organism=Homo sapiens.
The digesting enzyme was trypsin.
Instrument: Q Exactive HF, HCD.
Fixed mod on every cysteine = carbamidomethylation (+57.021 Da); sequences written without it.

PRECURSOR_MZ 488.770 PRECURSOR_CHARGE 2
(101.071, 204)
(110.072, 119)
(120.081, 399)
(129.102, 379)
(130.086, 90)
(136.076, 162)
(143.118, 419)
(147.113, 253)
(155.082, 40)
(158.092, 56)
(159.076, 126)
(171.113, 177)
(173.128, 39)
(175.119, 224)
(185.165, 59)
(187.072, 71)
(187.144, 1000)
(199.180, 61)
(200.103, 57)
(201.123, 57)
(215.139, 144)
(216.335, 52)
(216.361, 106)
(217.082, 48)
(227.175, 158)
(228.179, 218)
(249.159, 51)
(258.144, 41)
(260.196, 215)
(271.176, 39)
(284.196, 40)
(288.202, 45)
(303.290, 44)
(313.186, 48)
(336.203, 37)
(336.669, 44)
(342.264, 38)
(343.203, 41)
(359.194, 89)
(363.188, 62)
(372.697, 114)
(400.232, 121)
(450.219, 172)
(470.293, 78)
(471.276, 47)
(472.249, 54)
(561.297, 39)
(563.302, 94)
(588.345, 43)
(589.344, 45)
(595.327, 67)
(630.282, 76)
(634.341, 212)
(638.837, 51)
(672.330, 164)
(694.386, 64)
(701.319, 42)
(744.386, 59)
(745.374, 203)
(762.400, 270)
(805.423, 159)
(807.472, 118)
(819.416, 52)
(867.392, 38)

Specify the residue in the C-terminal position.
Lysine, i.e. K.

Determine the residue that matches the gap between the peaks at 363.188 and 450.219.
Gap of 87.031 observed, consistent with residue mass 87.032 for serine (S).

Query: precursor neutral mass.
975.525 Da. Working: subtract the proton mass 1.00728 from the m/z, then multiply by 2.

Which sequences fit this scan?
* TLQALSSEK - 99%

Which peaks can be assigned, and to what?
187.144 a2
129.102 y1-H2O
762.400 y7
147.113 y1
634.341 y6
101.071 imm Q
745.374 y7-NH3
450.219 y4
215.139 b2
372.697 y7-H2O²⁺
563.302 y5
130.086 y1-NH3
363.188 y3
744.386 y7-H2O
313.186 internal LQA
258.144 y2-H2O
Probable second peptide in the scan: AVLVVHPDK (2+), giving b2 171.113, b3 284.196, y3 359.194, y6 694.386, y7 807.472